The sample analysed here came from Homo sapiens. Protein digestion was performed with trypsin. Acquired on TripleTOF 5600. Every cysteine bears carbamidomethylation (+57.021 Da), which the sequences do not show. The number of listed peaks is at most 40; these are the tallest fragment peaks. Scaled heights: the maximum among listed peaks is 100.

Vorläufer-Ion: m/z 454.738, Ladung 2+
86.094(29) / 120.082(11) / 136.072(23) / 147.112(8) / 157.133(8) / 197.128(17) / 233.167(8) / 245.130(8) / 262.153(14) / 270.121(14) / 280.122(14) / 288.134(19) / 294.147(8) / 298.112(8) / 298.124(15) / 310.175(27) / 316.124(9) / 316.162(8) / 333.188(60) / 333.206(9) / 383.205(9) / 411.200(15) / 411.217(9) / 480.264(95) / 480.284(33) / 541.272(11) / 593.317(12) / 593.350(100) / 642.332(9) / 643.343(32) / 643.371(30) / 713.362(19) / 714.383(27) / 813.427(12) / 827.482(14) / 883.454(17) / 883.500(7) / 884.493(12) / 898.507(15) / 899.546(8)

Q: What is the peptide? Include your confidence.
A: {"EWLFASR": "98%"}

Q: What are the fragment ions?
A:
- 593.35: y5
- 480.26: y4
- 333.19: y3
- 86.09: imm(L/I)
- 288.13: a2
- 298.12: b2-H2O
- 411.20: b3-H2O
- 262.15: y2
- 120.08: imm(F)
- 316.12: b2
- 245.13: y2-NH3
- 316.16: y3-NH3